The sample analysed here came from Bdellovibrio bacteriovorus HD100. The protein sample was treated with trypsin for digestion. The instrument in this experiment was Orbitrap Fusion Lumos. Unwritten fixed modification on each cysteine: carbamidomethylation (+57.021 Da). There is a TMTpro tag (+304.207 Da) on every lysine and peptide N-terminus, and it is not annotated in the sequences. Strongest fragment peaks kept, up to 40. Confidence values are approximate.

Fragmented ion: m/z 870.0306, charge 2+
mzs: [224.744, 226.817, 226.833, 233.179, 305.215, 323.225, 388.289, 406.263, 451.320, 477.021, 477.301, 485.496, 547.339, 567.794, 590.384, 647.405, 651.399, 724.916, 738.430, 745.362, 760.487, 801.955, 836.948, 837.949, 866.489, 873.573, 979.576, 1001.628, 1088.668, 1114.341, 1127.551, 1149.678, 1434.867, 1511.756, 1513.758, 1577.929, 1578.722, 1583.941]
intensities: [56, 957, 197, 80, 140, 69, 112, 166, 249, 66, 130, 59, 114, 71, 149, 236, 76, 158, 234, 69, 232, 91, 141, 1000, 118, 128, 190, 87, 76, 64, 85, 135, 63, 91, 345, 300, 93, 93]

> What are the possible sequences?
TALGIIQSAEK
Certainty: near certain

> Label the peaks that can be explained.
m/z 305.215: intact tag
m/z 406.263: b1
m/z 451.320: y1
m/z 477.301: b2
m/z 590.384: b3
m/z 647.405: b4
m/z 651.399: y3
m/z 738.430: y4
m/z 760.487: b5
m/z 866.489: y5
m/z 873.573: b6
m/z 979.576: y6
m/z 1001.628: b7
m/z 1088.668: b8
m/z 1149.678: y8

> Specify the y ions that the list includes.
y1, y3, y4, y5, y6 and y8.

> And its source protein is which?
CysM protein (cysM, Q6MM94), residues 46 to 56.

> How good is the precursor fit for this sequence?
The calculated m/z comes out at 870.0316, for an error of -1.1 ppm.